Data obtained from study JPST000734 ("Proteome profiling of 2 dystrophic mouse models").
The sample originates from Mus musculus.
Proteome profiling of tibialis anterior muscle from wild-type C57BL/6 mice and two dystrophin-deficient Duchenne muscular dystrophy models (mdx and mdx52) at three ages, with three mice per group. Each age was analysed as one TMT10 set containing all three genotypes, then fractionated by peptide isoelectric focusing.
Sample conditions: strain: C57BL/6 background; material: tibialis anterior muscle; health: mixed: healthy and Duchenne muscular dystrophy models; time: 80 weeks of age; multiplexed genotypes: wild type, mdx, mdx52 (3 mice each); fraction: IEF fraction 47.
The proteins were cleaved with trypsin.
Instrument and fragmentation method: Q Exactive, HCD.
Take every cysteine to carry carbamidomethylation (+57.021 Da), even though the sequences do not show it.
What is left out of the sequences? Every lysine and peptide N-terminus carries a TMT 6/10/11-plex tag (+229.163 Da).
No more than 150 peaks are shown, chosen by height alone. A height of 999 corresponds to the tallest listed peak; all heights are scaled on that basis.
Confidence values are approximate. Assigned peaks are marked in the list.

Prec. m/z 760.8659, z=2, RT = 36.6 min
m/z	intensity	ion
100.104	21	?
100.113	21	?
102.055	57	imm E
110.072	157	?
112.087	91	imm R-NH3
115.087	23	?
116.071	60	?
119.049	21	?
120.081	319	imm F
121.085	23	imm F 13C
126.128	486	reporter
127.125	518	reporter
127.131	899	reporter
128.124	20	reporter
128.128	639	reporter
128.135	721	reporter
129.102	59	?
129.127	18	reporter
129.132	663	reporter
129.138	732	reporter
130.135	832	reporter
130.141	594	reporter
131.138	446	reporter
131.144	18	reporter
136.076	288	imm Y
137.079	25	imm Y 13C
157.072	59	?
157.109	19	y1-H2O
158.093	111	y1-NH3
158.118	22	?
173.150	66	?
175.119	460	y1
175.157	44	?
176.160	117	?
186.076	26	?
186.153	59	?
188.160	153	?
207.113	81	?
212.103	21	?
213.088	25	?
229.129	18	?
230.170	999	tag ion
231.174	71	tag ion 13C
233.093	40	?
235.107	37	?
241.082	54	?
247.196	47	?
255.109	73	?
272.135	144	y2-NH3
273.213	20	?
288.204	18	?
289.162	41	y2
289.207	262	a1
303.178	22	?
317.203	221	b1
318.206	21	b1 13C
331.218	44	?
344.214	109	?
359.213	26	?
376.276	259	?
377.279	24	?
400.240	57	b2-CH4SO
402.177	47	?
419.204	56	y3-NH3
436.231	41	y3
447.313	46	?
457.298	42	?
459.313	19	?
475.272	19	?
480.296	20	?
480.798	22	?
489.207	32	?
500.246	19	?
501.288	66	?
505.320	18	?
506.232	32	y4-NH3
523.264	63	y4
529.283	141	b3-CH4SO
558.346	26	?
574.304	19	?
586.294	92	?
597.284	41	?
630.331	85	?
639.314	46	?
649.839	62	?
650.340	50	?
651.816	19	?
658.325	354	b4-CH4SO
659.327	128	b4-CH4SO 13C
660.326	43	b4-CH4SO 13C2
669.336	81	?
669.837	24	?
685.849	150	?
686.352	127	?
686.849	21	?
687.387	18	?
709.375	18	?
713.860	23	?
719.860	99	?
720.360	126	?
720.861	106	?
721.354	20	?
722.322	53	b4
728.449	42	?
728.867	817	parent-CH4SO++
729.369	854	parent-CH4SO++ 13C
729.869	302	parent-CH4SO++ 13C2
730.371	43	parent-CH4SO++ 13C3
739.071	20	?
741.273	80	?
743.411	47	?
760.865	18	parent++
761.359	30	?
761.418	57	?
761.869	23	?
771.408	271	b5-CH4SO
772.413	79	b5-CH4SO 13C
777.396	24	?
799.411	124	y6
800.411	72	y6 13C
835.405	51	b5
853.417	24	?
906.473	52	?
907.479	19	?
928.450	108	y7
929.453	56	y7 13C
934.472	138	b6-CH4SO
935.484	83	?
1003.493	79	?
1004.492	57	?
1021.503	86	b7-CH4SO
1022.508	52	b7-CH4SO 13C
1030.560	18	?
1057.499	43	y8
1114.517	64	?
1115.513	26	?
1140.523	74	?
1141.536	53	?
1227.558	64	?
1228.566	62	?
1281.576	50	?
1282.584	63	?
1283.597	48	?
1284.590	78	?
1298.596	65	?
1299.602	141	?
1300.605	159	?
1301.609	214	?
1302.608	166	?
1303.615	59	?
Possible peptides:
#1 SM[Oxidation]EELYSFNR (99%)
Modified residues: oxidation on M2 | Molecular formula: C63[13C]4H102N15[15N]O22S | Calculated monoisotopic mass: 1519.7180 Da | Share of listed intensity explained: 72% | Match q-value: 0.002 | Residues the ladder does not order: none